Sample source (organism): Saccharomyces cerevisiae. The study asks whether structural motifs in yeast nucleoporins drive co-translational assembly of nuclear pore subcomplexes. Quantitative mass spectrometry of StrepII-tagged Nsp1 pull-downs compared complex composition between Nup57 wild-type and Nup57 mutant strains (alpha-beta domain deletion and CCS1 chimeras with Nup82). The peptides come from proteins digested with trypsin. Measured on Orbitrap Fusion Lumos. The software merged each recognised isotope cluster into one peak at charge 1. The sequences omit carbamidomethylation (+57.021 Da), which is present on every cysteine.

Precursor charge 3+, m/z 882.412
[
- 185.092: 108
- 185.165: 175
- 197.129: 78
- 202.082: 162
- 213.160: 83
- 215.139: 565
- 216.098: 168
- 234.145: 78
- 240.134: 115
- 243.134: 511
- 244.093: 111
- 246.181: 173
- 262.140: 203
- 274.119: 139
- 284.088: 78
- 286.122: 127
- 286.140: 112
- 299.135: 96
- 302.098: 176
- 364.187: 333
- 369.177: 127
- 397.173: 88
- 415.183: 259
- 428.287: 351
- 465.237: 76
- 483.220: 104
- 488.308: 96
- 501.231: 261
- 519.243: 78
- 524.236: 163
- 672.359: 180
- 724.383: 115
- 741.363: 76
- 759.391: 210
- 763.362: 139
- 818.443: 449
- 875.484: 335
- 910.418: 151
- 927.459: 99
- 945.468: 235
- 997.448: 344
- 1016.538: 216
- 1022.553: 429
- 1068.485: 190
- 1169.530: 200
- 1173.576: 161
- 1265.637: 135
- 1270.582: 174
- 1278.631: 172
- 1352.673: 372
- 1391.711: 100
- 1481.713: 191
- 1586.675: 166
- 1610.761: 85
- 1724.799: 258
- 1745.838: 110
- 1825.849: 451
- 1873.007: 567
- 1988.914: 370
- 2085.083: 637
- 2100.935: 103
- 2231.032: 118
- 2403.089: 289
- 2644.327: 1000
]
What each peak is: [(215.139, "a2+"), (243.134, "b2+"), (246.181, "y2+"), (284.088, "internal EGD-H2O"), (286.140, "internal GDL"), (302.098, "internal EGD"), (397.173, "b4-H2O+"), (415.183, "b4+"), (488.308, "y4+"), (741.363, "y13++"), (875.484, "y8+"), (1022.553, "y9+"), (1265.637, "y11+"), (1352.673, "y12+"), (1481.713, "y13+"), (1610.761, "y14+"), (1724.799, "y15+"), (1825.849, "y16+"), (1988.914, "y17+"), (2100.935, "y18-NH3+"), (2231.032, "y19+"), (2403.089, "y21+")]
Candidate: LEGDLEYTNEESNEFGSKDELVK (firm)
Modified residues: none
Monoisotopic mass: 2644.2028 Da
Cleavages seen: 13 of 22
Protein's organism: Saccharomyces cerevisiae
Neutral mass: 2644.214 Da
Order not fixed by the main ion series: L1-E2, G3-D4, L5-E6, N13-E14, G16-D19, E20-L21, V22-K23